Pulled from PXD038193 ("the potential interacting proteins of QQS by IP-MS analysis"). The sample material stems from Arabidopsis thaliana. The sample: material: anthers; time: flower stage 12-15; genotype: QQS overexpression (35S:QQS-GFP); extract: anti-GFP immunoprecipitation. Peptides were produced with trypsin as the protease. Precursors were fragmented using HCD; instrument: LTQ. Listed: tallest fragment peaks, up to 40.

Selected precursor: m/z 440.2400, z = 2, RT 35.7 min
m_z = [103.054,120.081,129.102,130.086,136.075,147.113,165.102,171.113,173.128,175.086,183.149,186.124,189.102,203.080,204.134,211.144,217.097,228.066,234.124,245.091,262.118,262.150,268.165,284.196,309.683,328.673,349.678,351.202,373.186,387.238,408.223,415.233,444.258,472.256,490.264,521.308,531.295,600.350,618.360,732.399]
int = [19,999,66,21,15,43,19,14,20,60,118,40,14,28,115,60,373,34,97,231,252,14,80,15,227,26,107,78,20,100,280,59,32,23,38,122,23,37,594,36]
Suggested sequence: FNPLGFGK
How sure: 99%
Formula: C43H62N10O10 | Calculated monoisotopic mass: 878.4650 Da | Precursor error: +0.5 ppm | Bonds covered: 7 of 7 | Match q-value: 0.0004 | Protein match: Photosystem I chlorophyll a/b-binding protein 3-1, chloroplastic (LHCA3, Q9SY97) | Organism: Arabidopsis thaliana | Specificity: one end was not made by the enzyme | Order taken from the database: none
Peak labels: 120.081 is imm. F, 129.102 is y1-H2O+, 130.086 is y1-NH3+, 147.113 is y1+, 171.113 is internal LG, 183.149 is internal PL-CO, 186.124 is y2-H2O+, 204.134 is y2+, 211.144 is internal PL, 234.124 is a2+, 245.091 is b2-NH3+, 262.118 is b2+, 268.165 is internal PLG, 309.683 is y6++, 351.202 is y3+, 408.223 is y4+, 415.233 is internal PLGF, 444.258 is a4+, 472.256 is b4+, 521.308 is y5+, 618.360 is y6+, 732.399 is y7+